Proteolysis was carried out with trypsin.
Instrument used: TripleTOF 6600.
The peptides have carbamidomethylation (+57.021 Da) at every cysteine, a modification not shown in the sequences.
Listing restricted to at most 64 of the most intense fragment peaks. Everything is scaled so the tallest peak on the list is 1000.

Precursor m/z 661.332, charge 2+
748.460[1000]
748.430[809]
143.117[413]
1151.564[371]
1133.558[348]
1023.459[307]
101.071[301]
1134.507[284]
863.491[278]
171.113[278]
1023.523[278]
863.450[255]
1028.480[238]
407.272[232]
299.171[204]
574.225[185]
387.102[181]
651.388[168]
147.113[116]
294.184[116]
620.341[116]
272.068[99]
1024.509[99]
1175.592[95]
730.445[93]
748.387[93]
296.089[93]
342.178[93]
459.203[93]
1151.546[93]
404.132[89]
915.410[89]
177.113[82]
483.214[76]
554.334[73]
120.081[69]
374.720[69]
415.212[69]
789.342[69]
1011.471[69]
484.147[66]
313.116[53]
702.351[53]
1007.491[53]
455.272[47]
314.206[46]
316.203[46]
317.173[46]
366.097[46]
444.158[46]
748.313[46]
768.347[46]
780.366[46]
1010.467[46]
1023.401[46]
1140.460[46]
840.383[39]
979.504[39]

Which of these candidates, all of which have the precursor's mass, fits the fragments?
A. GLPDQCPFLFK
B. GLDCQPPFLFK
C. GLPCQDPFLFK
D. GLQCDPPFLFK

Option D. Matching b and y ions: 11 for A, 14 for B, 11 for C and 18 for D.

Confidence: almost certain, 99%
Annotated peaks: 101.071 (immonium Q), 120.081 (immonium F), 143.117 (a2), 147.113 (y1), 171.113 (b2), 294.184 (y2), 299.171 (b3), 342.178 (PPF internal), 374.720 (y6^2), 407.272 (y3), 455.272 (PPFL internal), 459.203 (b4), 554.334 (y4), 574.225 (b5), 651.388 (y5), 748.430 (y6), 768.347 (b7), 863.450 (y7), 915.410 (b8), 1010.467 (b9-18), 1011.471 (b9-17), 1023.523 (y8), 1028.480 (b9), 1133.558 (y9-18), 1134.507 (y9-17), 1151.564 (y9), 1175.592 (b10)